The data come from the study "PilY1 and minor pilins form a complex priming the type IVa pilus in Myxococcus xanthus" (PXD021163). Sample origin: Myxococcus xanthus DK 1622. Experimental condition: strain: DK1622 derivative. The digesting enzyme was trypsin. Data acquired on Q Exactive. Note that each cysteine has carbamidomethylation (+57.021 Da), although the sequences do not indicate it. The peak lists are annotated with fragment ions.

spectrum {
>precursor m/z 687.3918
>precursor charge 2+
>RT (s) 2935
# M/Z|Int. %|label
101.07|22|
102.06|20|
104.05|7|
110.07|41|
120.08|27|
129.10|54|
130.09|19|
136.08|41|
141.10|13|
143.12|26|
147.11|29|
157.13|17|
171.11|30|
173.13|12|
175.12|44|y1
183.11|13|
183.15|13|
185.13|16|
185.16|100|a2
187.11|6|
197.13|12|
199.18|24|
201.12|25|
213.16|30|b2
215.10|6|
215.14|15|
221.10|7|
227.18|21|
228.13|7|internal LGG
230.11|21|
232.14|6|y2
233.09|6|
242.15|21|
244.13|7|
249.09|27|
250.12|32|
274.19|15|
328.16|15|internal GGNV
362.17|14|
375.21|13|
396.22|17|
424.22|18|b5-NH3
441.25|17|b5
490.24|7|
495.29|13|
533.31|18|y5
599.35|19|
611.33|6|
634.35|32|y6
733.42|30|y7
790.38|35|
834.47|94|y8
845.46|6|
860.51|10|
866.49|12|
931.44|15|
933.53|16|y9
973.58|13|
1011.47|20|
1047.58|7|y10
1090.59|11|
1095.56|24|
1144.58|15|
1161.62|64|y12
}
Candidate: VLGGNVTVTSTLGR
Certainty: very high
Modified residues: none
Cleavages seen: 9 of 13
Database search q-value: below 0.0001
Protein match: histidine kinase (MXAN_0733, Q1DEC4)
Order not shown by the fragments: V1-L2, S10-L12